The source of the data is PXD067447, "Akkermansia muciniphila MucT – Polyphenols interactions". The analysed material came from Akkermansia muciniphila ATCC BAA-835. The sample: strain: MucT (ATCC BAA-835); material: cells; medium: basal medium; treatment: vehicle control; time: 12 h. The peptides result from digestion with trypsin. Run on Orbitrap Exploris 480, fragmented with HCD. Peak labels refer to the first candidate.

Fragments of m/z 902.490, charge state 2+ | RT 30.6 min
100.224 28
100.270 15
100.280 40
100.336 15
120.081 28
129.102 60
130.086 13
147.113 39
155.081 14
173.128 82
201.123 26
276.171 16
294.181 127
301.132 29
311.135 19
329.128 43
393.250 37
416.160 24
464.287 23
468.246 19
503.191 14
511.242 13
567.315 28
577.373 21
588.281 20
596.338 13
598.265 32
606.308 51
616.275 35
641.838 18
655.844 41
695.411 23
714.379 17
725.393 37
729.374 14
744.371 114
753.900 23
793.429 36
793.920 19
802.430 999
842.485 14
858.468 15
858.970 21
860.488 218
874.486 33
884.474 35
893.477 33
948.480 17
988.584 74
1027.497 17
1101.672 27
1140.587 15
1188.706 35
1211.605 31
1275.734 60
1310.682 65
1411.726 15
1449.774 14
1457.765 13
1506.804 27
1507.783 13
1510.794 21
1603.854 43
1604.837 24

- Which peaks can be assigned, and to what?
  y1+ = 147.113 | y2+ = 294.181 | y3+ = 393.250 | y4+ = 464.287 | y5+ = 577.373 | y8+ = 860.488 | y9+ = 988.584 | y10+ = 1101.672 | y11+ = 1188.706 | y12+ = 1275.734 | y13+ = 1449.774 | y13++ = 725.393 | y14+ = 1506.804 | y14++ = 753.900 | y15+ = 1603.854 | y15++ = 802.430 | y16++ = 858.970 | b2+ = 201.123 | b6+ = 616.275 | b14+ = 1411.726 | b15+ = 1510.794 | y1-H2O+ = 129.102 | y1-NH3+ = 130.086 | y2-H2O+ = 276.171 | y8-H2O+ = 842.485 | y15-H2O++ = 793.429 | y15-NH3++ = 793.920 | b6-H2O+ = 598.265 | a2+ = 173.128 | a6+ = 588.281 | p-H2O++ = 893.477 | PG internal = 155.081 | PGC(+71.04) internal = 329.128 | PGC(+71.04)S internal = 416.160 | PGELA internal = 468.246 | PGC(+71.04)SS internal = 503.191 | PGELAV internal = 567.315 | imm. F = 120.081

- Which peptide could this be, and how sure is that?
  SLPGC(+71.04)SSLKPGELAVFK
Conf.: high
Other candidates: n/a